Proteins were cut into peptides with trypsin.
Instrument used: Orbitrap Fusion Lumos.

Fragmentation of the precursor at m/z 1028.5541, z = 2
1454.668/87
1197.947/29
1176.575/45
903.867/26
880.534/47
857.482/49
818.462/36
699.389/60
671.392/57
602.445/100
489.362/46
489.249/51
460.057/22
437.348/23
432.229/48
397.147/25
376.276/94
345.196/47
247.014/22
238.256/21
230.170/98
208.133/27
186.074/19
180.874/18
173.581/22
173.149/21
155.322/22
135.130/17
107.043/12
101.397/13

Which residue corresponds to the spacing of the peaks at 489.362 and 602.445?
The difference is 113.083, which corresponds to leucine or isoleucine (L/I), residue mass 113.084.

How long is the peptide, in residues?
14 residues long.

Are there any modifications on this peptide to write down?
Yes, the peptide carries a TMT 6/10/11-plex tag on the N-terminus and a TMT 6/10/11-plex tag on K14.

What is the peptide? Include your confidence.
(tmt)-DSGPLFNTDYDILK(tmt) 99%

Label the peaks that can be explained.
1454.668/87 [b11]
1197.947/29 [?]
1176.575/45 [b9]
903.867/26 [?]
880.534/47 [y5]
857.482/49 [?]
818.462/36 [?]
699.389/60 [b5]
671.392/57 [a5]
602.445/100 [y3]
489.362/46 [y2]
489.249/51 [b3]
460.057/22 [?]
437.348/23 [?]
432.229/48 [b2]
397.147/25 [?]
376.276/94 [y1]
345.196/47 [b1]
247.014/22 [?]
238.256/21 [?]
230.170/98 [cleaved tag]
208.133/27 [?]
186.074/19 [?]
180.874/18 [?]
173.581/22 [?]
173.149/21 [?]
155.322/22 [?]
135.130/17 [?]
107.043/12 [?]
101.397/13 [?]

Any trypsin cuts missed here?
Count: 0.

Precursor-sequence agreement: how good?
With a calculated m/z of 1028.5538, the error comes to +0.3 ppm.